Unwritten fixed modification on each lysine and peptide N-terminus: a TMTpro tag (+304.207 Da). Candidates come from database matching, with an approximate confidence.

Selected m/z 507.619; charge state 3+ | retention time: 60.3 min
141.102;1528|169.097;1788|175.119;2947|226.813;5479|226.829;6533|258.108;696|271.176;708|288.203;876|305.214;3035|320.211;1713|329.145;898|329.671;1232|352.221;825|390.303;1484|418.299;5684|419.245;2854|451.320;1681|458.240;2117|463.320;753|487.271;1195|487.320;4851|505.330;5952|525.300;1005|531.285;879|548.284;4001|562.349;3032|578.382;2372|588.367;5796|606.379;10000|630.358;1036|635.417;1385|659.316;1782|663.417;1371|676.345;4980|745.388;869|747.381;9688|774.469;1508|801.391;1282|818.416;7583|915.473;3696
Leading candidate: LSTPAAQEMIR
Posterior probability: 99%
Modified residues: only the fixed ones; Monoisotopic mass: 1519.8353 Da; Share of listed intensity explained: 76%; Protein match: Component of the Tol biopolymer transport system (Bd2053, Q6MLF8); Organism: Bdellovibrio bacteriovorus; Order taken from the database: none
Marked peaks:
m/z 175.119: y1
m/z 288.203: y2
m/z 419.245: y3
m/z 548.284: y4
m/z 676.345: y5
m/z 747.381: y6
m/z 818.416: y7
m/z 915.473: y8
m/z 458.240: y8^2
m/z 418.299: b1
m/z 505.330: b2
m/z 606.379: b3
m/z 774.469: b5
m/z 271.176: y2-NH3
m/z 659.316: y5-NH3
m/z 329.671: y5-H2O^2
m/z 801.391: y7-NH3
m/z 487.320: b2-H2O
m/z 588.367: b3-H2O
m/z 390.303: a1
m/z 578.382: a3
m/z 141.102: PA-CO internal
m/z 169.097: PA internal
m/z 258.108: QE internal
m/z 329.145: AQE internal
m/z 305.214: cleaved tag

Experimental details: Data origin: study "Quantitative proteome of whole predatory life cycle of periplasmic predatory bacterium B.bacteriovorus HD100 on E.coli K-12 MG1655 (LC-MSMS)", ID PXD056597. The sample under study is from Bdellovibrio bacteriovorus HD100. The sample: strain: HD100 and K-12 MG1655; material: cell pellet; genotype: wild type; medium: Ca/HEPES buffer. Enzyme: trypsin. Instrument for these spectra: Orbitrap Fusion Lumos.